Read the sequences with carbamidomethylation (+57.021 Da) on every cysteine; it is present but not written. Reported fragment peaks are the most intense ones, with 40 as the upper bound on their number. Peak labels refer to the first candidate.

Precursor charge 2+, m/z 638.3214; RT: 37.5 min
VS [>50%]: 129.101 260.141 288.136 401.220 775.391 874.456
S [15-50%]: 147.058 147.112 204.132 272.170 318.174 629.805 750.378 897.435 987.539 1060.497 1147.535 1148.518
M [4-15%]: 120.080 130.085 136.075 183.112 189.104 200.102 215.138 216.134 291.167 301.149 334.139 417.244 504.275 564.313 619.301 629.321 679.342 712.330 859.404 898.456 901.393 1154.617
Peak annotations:
- y1-18, 129.101
- y10, 1147.535
- y8, 897.435
- y3, 318.174
- y9, 1060.497
- y7, 750.378
- y2, 204.132
- precursor-17(2+), 629.805
- y1, 147.112
- imm(F), 120.080
- y5, 564.313
- y6, 679.342
- b7, 859.404
- b2, 216.134
- b6, 712.330
- y3-17, 301.149
- y4, 417.244
- y1-17, 130.085
- imm(Y), 136.075
- precursor-18(2+), 629.321
- internal FAD, 334.139
Sequence: KSYFADFVNGK (0.99)
PTMs: none
Formula: C60H86N14O17
Calculated monoisotopic mass: 1274.6295 Da
Error: -1.0 ppm
Share of listed intensity explained: 37%
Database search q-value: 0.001
Protein match: Zinc metalloproteinase nas-34 (hch-1, Q21059)

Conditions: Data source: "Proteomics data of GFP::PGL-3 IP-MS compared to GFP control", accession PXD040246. Source species: Caenorhabditis elegans. Experimental condition: material: embryos; treatment: heat stress (26 °C); extract: GFP-Trap immunoprecipitation. The enzyme used for digestion was trypsin. Fragmentation by HCD; spectra measured on Orbitrap Exploris 480.